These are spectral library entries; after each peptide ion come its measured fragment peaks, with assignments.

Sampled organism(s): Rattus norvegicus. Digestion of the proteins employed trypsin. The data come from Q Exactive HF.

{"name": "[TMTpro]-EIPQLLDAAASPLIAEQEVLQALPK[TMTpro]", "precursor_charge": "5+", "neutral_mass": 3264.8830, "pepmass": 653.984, "peakList": [[115.087, 92], [159.076, 20, "internal AS"], [183.149, 35, "internal IP-CO"], [187.071, 24, "internal DA"], [200.103, 17, "internal QA"], [201.087, 18, "internal AE"], [211.144, 48, "internal IP"], [226.119, 116, "internal PQ"], [229.118, 23, "internal LD"], [230.170, 17], [240.098, 29, "internal EQ-H2O"], [242.150, 42, "internal QL"], [258.109, 78, "internal EQ"], [298.176, 21, "internal SPL"], [300.153, 27, "internal LDA"], [305.215, 29, "cleaved tag"], [313.187, 35, "internal LQA"], [324.228, 28, "internal PLI"], [329.146, 44, "internal AEQ"], [339.203, 26, "internal IPQ"], [342.203, 48, "internal LLD"], [357.177, 23, "internal QEV"], [369.142, 24], [369.213, 15, "internal ASPL"], [388.288, 28], [395.265, 20, "internal PLIA"], [411.256, 17], [434.257, 201, "b1"], [451.320, 151, "y1"], [458.188, 34, "internal AEQE"], [482.297, 19], [519.346, 46, "a2"], [524.308, 20, "internal PLIAE"], [546.339, 19], [547.341, 628, "b2"], [547.369, 19], [548.373, 999, "y2"], [550.287, 26], [557.257, 33], [567.314, 75, "internal PQLLD"], [644.394, 55, "b3"], [652.366, 21, "internal PLIAEQ"], [661.420, 56], [661.457, 52, "y3"], [670.341, 31], [732.494, 42, "y4"], [739.398, 28], [744.458, 57, "a4"], [772.452, 672, "b4"], [781.410, 69], [852.483, 17], [857.541, 25, "a5"], [868.442, 18], [869.440, 28], [880.476, 50], [885.536, 341, "b5"], [993.565, 16], [998.621, 100, "b6"], [1113.647, 90, "b7"], [1184.685, 75, "b8"], [1255.723, 47, "b9"], [1326.760, 25, "b10"], [1395.782, 15, "b11-H2O"], [1413.794, 19, "b11"]]}
Match confidence: very strong, 99%

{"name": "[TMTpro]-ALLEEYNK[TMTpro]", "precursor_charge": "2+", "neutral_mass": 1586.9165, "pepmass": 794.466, "peakList": [[110.071, 98], [138.055, 189], [159.092, 276], [175.119, 76], [230.170, 214], [232.177, 59], [233.180, 132], [305.215, 239, "cleaved tag"], [323.225, 167], [348.257, 85, "a1"], [374.215, 61], [376.252, 273, "b1"], [388.288, 132], [451.320, 278, "y1"], [467.270, 134], [489.336, 219, "b2"], [503.257, 79], [565.364, 181, "y2"], [597.321, 66], [602.420, 169, "b3"], [629.318, 78], [632.301, 105], [705.377, 129], [708.404, 226], [728.427, 154, "y3"], [731.463, 188, "b4"], [733.348, 94], [781.443, 104], [834.394, 114], [857.469, 143, "y4"], [860.505, 234, "b5"], [949.421, 96], [981.589, 82], [986.512, 61, "y5"], [987.515, 64, "y5 iso1"], [1023.574, 99, "b6"], [1052.613, 83], [1056.625, 66], [1096.614, 129], [1099.597, 111, "y6"], [1135.486, 99], [1137.616, 97, "b7"], [1153.636, 94], [1155.628, 67], [1181.651, 169], [1185.662, 140], [1212.678, 109, "y7"], [1213.745, 71], [1222.658, 122], [1240.668, 250], [1283.725, 63], [1311.740, 63], [1334.706, 103], [1339.737, 174], [1342.789, 191], [1410.779, 100], [1413.786, 83], [1426.769, 97], [1427.792, 461], [1431.801, 718], [1524.907, 61], [1570.920, 63], [1587.927, 999, "parent"], [1743.890, 73]]}
Match confidence: very strong, 99%

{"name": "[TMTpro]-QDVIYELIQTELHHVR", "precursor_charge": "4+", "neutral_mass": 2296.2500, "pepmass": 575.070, "peakList": [[110.071, 35, "imm. H"], [119.049, 22], [120.081, 170], [136.076, 455, "imm. Y"], [175.119, 83, "y1"], [187.108, 26], [187.144, 72], [199.181, 58, "internal LI-CO"], [215.139, 81, "internal EL-CO"], [225.123, 19, "internal EL-H2O"], [227.175, 20, "internal LI"], [242.150, 33, "internal IQ"], [243.134, 53, "internal EL"], [249.160, 53, "internal IY-CO"], [265.118, 118, "internal YE-CO"], [274.188, 55, "y2"], [277.155, 37, "internal IY"], [293.113, 269, "internal YE"], [305.214, 27, "cleaved tag"], [322.241, 16], [394.219, 24, "y3-NH3"], [406.197, 142, "internal IYE"], [411.246, 133, "y3"], [418.299, 16], [433.273, 115, "b1"], [501.268, 54, "y8-H2O++"], [519.282, 22, "internal IYEL"], [531.276, 29, "b2-NH3"], [547.298, 27], [548.301, 999, "b2"], [601.362, 16], [619.374, 302, "a3"], [646.365, 18], [647.369, 642, "b3"], [661.390, 151, "y5"], [704.463, 25], [732.458, 288, "a4"], [760.453, 312, "b4"], [790.432, 148, "y6"], [873.469, 19, "y7-H2O"], [874.455, 22, "y7-NH3"], [879.526, 54], [880.529, 81], [891.479, 434, "y7"], [923.517, 31, "b5"], [979.598, 31], [984.501, 32], [985.490, 16], [1001.528, 48, "y8-H2O"], [1002.514, 225, "y8-NH3"], [1019.538, 501, "y8"], [1052.559, 42, "b6"], [1114.612, 20, "y9-H2O"], [1132.623, 283, "y9"], [1181.675, 31], [1227.692, 16, "y10-H2O"], [1245.707, 159, "y10"], [1282.724, 60], [1353.710, 20], [1356.737, 53, "y11-H2O"], [1374.749, 93, "y11"], [1381.792, 40], [1510.835, 78], [1537.812, 83, "y12"]]}
Match confidence: very strong, 99%

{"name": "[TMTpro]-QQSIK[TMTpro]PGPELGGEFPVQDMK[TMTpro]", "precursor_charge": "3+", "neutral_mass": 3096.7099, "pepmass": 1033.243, "peakList": [[138.055, 77], [204.087, 51], [230.170, 103], [232.177, 38], [233.180, 80], [305.214, 109, "cleaved tag"], [388.288, 86], [433.273, 126, "b1"], [440.214, 39, "internal PVQD"], [451.320, 173, "y1"], [533.326, 47], [561.331, 81, "b2"], [582.360, 242, "y2"], [648.364, 132, "b3"], [697.387, 191, "y3"], [733.452, 57, "a4"], [737.346, 49], [761.445, 202, "b4"], [778.474, 58], [808.418, 43, "y4-NH3"], [825.446, 241, "y4"], [860.427, 46], [884.414, 77], [924.514, 59, "y5"], [1021.567, 705, "y6"], [1031.611, 78], [1036.624, 244], [1165.756, 125, "a5"], [1168.637, 275, "y7"], [1193.750, 999, "b5"], [1272.670, 39], [1316.715, 39], [1323.619, 57], [1347.824, 161, "b7"], [1354.699, 77, "y9"], [1411.720, 167, "y10"], [1413.785, 50], [1524.807, 71, "y11"], [1545.927, 46, "a9"], [1573.918, 245, "b9"], [1659.009, 57, "a10"], [1687.003, 205, "b10"], [1743.836, 40], [1744.025, 100, "b11"], [1747.850, 62], [1750.901, 70, "y13"], [1800.045, 72], [1807.924, 40, "y14"], [1901.091, 57], [1904.975, 388, "y15"], [1930.088, 398, "b13"], [2049.162, 135, "a14"], [2065.159, 339], [2077.156, 321, "b14"], [2272.277, 53], [2515.363, 82], [2792.513, 39], [2865.550, 39], [2918.562, 80], [2921.567, 108], [2936.581, 420], [2939.590, 490], [3078.700, 119], [3096.713, 540]]}
Match confidence: very strong, 99%

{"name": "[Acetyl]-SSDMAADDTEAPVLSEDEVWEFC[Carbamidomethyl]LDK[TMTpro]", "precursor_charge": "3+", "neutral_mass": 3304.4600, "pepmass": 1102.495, "peakList": [[159.092, 153, "imm. W"], [169.133, 171, "internal PV-CO"], [181.061, 62], [197.128, 197, "internal PV"], [199.071, 79, "b2-H2O"], [203.066, 131, "internal SD"], [217.082, 61, "b2"], [245.077, 66, "internal ED"], [268.166, 68, "internal APV"], [296.088, 146], [305.214, 79, "cleaved tag"], [308.106, 56, "internal FC[Carbamidomethyl]"], [310.213, 150, "internal PVL"], [314.098, 540, "b3-H2O"], [316.129, 119, "internal WE"], [332.108, 999, "b3"], [387.151, 181], [388.288, 77], [389.149, 75, "internal C[Carbamidomethyl]LD"], [397.244, 72, "internal PVLS"], [405.145, 74, "internal SDMA"], [435.154, 172, "a4"], [443.141, 79], [445.138, 99, "b4-H2O"], [445.193, 58, "internal LSED"], [451.320, 733, "y1"], [461.151, 98, "internal DDTE"], [463.149, 826, "b4"], [508.278, 65], [514.178, 95], [516.176, 115, "b5-H2O"], [532.189, 86], [534.186, 822, "b5"], [560.220, 75], [566.347, 804, "y2"], [574.235, 59], [585.216, 76], [603.226, 83], [605.224, 261, "b6"], [641.314, 211, "internal PVLSED"], [673.304, 73], [679.431, 594, "y3"], [752.347, 115], [770.356, 282], [839.461, 798, "y4"], [841.388, 76], [851.414, 57], [869.425, 239], [918.313, 94, "b9-H2O"], [936.324, 116, "b9"], [940.461, 70], [986.530, 987, "y5"], [1047.357, 77, "b10-H2O"], [1055.504, 63], [1097.564, 107, "y6-H2O"], [1115.573, 635, "y6"], [1118.394, 109, "b11-H2O"], [1184.548, 80], [1301.652, 985, "y7"], [1400.723, 180, "y8"], [1529.762, 77, "y9"], [1644.788, 109, "y10"], [1773.835, 62, "y11"], [1860.863, 135, "y12"]]}
Match confidence: very strong, 99%